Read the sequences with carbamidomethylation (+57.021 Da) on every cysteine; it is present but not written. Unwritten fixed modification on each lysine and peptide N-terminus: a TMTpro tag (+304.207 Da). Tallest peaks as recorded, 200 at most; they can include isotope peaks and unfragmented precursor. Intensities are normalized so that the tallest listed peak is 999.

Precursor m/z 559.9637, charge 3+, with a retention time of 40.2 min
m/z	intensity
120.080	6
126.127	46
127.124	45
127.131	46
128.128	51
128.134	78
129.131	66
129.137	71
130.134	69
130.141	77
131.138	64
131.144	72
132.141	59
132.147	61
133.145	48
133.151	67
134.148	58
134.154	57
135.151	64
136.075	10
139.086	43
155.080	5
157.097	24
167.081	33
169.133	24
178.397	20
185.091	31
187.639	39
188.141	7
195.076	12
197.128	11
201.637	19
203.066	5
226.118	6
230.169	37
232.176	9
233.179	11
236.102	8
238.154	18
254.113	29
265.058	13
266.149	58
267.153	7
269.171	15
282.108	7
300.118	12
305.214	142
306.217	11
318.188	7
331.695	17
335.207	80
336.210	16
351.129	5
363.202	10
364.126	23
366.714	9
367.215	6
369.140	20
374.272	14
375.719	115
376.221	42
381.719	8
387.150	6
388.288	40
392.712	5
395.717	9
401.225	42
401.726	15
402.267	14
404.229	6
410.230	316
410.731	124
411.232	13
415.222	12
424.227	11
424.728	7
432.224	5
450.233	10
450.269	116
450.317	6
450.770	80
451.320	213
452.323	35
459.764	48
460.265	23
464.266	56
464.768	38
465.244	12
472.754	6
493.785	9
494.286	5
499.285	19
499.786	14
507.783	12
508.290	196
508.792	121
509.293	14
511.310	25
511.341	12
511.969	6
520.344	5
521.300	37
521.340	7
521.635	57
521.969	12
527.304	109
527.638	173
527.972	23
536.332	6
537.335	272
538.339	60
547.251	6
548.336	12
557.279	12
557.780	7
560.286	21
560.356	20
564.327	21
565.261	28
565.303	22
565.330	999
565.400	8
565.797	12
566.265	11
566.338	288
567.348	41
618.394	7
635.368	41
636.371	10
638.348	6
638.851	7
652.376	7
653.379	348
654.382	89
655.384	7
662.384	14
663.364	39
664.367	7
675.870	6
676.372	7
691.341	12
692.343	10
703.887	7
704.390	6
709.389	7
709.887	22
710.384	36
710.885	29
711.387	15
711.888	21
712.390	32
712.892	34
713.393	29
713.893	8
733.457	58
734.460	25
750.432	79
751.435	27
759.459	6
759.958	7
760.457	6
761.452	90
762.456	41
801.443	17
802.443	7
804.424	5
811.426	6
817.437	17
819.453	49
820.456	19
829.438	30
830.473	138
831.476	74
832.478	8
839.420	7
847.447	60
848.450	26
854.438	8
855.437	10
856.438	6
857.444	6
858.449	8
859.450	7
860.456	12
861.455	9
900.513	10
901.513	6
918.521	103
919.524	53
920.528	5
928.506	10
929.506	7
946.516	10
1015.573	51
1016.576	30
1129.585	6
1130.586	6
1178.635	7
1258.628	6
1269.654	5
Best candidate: PYPVS(+79.97)PSDK
Certainty: 0.99
Other candidates: none
Modified residues: phosphorylation on S5; Theoretical neutral mass: 1676.8672 Da; Precursor mass error: +1.2 ppm; Bond coverage: 7 of 8; Taxon: Homo sapiens; Measured neutral mass: 1676.869 Da
Explained peaks:
reporter: 126.127
reporter: 127.124
reporter: 127.131
reporter: 128.128
reporter: 128.134
reporter: 129.131
reporter: 129.137
reporter: 130.134
reporter: 130.141
reporter: 131.138
reporter: 131.144
reporter: 132.141
reporter: 132.147
reporter: 133.145
reporter: 133.151
reporter: 134.148
reporter: 134.154
reporter: 135.151
Imm-Y: 136.075
internal PS-28: 157.097
internal PS-18: 167.081
internal PV-28: 169.133
internal PS: 185.091
internal PV: 197.128
internal SD: 203.066
internal S(+79.97)P: 265.058
internal PSD-18: 282.108
internal PSD: 300.118
whole tag: 305.214
whole tag isotope: 306.217
y3-18^2: 318.188
internal PVS(+79.97): 364.126
y4-18^2: 366.714
y4-18^2 isotope: 367.215
a1: 374.272
y4^2: 375.719
y4^2 isotope: 376.221
b1: 402.267
y5-98^2: 410.230
y5-98^2 isotope: 410.731
y5-98^2 2nd isotope: 411.232
y1: 451.320
y1 isotope: 452.323
y6-98^2: 459.764
y6-98^2 isotope: 460.265
y7-98^2: 508.290
y7-98^2 isotope: 508.792
y7-98^2 2nd isotope: 509.293
parent-98^3: 527.304
parent-98^3 isotope: 527.638
parent-98^3 2nd isotope: 527.972
a2: 537.335
a2 isotope: 538.339
y2-18: 548.336
y7^2: 557.279
y7^2 isotope: 557.780
b2: 565.330
y3-18: 635.368
y3-18 isotope: 636.371
y3: 653.379
y3 isotope: 654.382
y3 2nd isotope: 655.384
b3: 662.384
a4: 733.457
a4 isotope: 734.460
y4: 750.432
y4 isotope: 751.435
b4: 761.452
b4 isotope: 762.456
y5-98: 819.453
y5-98 isotope: 820.456
b5-98: 830.473
b5-98 isotope: 831.476
b5-98 2nd isotope: 832.478
y6-98: 918.521
y6-98 isotope: 919.524
y6-98 2nd isotope: 920.528
y7-98: 1015.573
y7-98 isotope: 1016.576
b8-98: 1129.585
b8-98 isotope: 1130.586
y8-98: 1178.635

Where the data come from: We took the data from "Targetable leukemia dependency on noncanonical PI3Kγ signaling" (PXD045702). The biological material was derived from Homo sapiens. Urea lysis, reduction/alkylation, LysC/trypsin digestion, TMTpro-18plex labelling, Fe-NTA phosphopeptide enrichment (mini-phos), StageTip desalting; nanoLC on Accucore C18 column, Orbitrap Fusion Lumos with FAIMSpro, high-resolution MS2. Conditions of this sample: extract: phosphopeptide enrichment (Fe-NTA). Proteins were proteolysed with trypsin. Note that the data were acquired on Orbitrap Fusion Lumos with HCD fragmentation.